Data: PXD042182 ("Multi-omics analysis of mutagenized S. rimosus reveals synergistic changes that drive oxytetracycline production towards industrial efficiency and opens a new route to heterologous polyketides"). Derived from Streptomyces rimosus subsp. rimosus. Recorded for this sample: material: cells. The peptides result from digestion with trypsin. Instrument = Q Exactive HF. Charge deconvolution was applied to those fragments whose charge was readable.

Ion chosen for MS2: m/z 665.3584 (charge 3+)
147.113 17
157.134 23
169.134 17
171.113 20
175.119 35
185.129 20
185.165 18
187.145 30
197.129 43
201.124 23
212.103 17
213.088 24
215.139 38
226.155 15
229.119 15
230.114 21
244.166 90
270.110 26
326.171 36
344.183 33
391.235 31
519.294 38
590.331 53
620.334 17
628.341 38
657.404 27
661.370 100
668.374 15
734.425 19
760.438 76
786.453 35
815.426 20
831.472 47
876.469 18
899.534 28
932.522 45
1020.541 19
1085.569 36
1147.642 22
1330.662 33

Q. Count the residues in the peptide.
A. Residue count: 20.

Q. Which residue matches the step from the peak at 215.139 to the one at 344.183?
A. With a residue mass of 129.043, glutamate (E) matches the gap of 129.044.

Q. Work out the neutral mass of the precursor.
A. The value is 1993.053 Da, the product of (m/z − 1.00728) and 3.

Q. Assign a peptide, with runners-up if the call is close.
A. LTELATGFTQTAVAAGAFPK (prob. 0.99)

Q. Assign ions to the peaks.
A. y1 +K = 147.113, y2 +P = 244.166, y3 +F = 391.235, y5 +GA = 519.294, y6 +A = 590.331, y7 +A = 661.370, y8 +V = 760.438, y9 +A = 831.472, y10 +T = 932.522, b2 +LT = 215.139, b3 +E = 344.183, y2-H2O = 226.155, b2-H2O = 197.129, b3-H2O = 326.171, b8-H2O = 815.426, a2 = 187.145, internal LA-CO = 157.134, internal AV = 171.113, internal LA = 185.129, internal TQ-H2O = 212.103, internal TQ = 230.114